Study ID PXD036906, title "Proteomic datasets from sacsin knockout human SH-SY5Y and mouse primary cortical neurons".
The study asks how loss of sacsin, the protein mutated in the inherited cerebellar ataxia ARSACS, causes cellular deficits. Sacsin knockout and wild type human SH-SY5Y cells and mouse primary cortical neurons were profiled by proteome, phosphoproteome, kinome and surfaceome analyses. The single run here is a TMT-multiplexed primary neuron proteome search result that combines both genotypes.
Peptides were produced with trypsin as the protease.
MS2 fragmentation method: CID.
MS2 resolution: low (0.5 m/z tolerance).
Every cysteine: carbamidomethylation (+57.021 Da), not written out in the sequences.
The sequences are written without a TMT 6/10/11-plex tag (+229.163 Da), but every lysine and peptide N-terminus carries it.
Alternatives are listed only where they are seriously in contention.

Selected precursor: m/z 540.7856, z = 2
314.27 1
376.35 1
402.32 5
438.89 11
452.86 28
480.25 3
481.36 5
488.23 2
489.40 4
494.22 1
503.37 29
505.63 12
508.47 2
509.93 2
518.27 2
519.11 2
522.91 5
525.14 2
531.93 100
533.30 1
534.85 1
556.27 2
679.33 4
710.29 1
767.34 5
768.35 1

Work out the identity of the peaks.
  679.33 y8
  402.32 b2 +TA
  767.34 b7
  452.86 b8 2+ +H
  503.37 b9 2+ +T
  481.36 b3-H2O
  531.93 parent-H2O 2+
  768.35 b7 isotope

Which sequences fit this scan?
TAPGPGGHTG [0.99]

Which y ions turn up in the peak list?
y8.